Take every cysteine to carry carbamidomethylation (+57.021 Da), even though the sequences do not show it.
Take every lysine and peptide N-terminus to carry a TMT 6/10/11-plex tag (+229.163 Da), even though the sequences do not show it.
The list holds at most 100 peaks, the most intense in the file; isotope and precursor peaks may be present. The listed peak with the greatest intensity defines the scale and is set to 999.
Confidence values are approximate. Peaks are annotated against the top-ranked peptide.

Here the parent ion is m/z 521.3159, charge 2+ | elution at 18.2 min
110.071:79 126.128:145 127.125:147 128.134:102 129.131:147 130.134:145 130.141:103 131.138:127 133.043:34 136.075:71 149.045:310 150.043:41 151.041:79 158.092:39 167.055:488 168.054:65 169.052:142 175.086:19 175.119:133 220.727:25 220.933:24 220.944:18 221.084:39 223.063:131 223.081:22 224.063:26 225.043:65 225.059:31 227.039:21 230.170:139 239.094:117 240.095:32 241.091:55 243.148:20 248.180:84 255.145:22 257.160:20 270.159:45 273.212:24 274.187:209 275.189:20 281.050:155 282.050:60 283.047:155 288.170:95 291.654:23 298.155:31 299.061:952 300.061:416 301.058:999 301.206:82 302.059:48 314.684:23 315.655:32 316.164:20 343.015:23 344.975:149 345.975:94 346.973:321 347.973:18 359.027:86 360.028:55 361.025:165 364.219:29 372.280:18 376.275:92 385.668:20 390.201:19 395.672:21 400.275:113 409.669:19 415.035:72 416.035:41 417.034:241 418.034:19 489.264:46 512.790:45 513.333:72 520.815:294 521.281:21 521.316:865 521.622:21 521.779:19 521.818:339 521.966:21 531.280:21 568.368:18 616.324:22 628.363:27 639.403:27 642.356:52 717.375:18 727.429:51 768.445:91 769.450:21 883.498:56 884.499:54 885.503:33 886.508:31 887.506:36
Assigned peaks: 175.12 = y1 | 274.19 = y2 | 642.36 = y6 | 301.21 = b1 | 400.28 = b2 | 568.37 = b4 | 639.40 = b5 | 768.45 = b6 | 158.09 = y1-NH3 | 257.16 = y2-NH3 | 273.21 = a1 | 372.28 = a2 | 521.32 = parent++ | 230.17 = tag ion | 126.13 = reporter | 127.13 = reporter | 128.13 = reporter | 129.13 = reporter | 130.13 = reporter | 130.14 = reporter | 131.14 = reporter | 275.19 = y2 M+1 | 521.82 = parent++ M+1 | 769.45 = b6 M+1
First choice: AVPAAEVR 0.80
Neutral mass: 1040.617 Da

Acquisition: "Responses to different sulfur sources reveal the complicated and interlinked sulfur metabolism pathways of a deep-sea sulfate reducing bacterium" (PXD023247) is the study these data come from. This one is from Oceanidesulfovibrio marinus. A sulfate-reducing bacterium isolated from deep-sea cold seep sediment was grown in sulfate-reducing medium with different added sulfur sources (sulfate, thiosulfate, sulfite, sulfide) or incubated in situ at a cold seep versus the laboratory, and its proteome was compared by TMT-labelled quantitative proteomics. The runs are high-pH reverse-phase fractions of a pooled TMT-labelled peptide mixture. Recorded for this sample: run type: fraction series; strain: CS1; material: cells. Digested with trypsin. The fragmentation method was HCD, and the measurements were made on Q Exactive Plus.